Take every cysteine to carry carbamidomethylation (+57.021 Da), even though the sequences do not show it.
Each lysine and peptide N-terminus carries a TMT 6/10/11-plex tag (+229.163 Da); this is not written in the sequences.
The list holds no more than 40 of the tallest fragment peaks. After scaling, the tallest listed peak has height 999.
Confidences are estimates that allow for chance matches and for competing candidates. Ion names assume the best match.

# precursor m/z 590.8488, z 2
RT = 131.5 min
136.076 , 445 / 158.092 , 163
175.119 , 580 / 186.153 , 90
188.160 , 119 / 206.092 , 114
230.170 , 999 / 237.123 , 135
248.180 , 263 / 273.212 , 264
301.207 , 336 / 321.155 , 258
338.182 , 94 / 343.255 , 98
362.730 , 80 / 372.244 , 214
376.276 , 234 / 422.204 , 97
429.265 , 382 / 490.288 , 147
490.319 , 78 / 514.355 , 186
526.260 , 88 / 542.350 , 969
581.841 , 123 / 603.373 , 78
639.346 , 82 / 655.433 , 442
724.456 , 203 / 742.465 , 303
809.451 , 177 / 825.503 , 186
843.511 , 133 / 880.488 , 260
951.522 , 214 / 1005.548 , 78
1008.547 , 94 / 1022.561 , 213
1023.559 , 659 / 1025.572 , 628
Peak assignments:
y1 175.119
y2 338.182
y4 526.260
y5 639.346
y7 809.451
y8 880.488
b1 301.207
b2 372.244
b3 429.265
b4 542.350
b5 655.433
b6 742.465
b7 843.511
y1-NH3 158.092
y2-NH3 321.155
y3-NH3 422.204
b6-H2O 724.456
b7-H2O 825.503
a1 273.212
a4 514.355
parent-H2O++ 581.841
imm(Y) 136.076
cleaved tag 230.170
Peptide candidates:
#1 AAGLLSTYR (very strong, 99%)
Molecular formula: C50[13C]4H90N13[15N]O15
Cleavages seen: 8 of 8
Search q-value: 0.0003
Species: Homo sapiens
Neutral mass: 1179.683 Da
Order taken from the database: none

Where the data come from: The sample originates from Homo sapiens. Experimental condition: material: lung tissue; clinical group: never-smoker lung adenocarcinoma without EGFR or ALK alteration; extract: tryptic peptides, high-pH reversed-phase fraction, global proteome; fraction: 14. Proteins were proteolysed with trypsin. Instrument: Q Exactive; fragmentation: HCD.